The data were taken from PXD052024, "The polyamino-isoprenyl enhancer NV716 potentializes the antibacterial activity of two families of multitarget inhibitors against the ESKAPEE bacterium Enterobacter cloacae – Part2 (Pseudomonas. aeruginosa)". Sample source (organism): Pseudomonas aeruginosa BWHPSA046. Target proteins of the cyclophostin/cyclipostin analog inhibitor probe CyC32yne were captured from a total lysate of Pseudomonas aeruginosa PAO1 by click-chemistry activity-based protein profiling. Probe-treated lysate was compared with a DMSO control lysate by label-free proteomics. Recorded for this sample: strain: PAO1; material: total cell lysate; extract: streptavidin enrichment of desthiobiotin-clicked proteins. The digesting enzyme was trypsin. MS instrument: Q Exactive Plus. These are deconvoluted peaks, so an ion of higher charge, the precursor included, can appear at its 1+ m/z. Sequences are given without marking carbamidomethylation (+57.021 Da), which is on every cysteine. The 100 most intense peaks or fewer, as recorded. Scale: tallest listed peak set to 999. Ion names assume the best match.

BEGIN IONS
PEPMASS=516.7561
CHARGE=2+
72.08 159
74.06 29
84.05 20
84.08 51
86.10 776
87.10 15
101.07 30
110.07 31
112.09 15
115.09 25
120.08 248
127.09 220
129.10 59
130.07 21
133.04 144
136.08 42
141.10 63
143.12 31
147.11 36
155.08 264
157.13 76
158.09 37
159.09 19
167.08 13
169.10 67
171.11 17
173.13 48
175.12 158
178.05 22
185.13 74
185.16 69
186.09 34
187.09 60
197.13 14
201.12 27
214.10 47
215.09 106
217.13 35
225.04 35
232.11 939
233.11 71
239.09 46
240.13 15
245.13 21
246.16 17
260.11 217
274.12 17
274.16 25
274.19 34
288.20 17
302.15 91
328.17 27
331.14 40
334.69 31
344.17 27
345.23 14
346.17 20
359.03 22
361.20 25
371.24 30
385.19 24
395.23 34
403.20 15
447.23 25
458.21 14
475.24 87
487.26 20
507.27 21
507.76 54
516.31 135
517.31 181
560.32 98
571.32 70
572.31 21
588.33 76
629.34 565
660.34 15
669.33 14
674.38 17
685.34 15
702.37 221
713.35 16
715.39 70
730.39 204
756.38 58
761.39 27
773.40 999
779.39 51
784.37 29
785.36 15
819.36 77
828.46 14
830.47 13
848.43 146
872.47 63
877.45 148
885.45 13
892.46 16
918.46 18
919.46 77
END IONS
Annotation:
175.12	y1
361.20	y2
475.24	y3
588.33	y4
702.37	y5
773.40	y6
872.47	y7
260.11	b2
331.14	b3
158.09	y1-17
344.17	y2-17
458.21	y3-17
685.34	y5-17
756.38	y6-17
133.04	a1
232.11	a2
143.12	int(VA-28)
171.11	int(VA)
186.09	int(AN)
72.08	imm. V
86.10	imm. L/I
112.09	imm. R-17
159.09	imm. W
87.10	imm. L/I 13C
233.11	a2 13C
Rank 1: CVANLNWR
Confidence: 99%
Lower-ranked matches: none found
Mods: only the fixed ones
Molecular formula: C44H69N15O12S
Matched intensity: 49%
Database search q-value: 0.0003
Precursor neutral mass: 1031.498 Da
Order taken from the database: none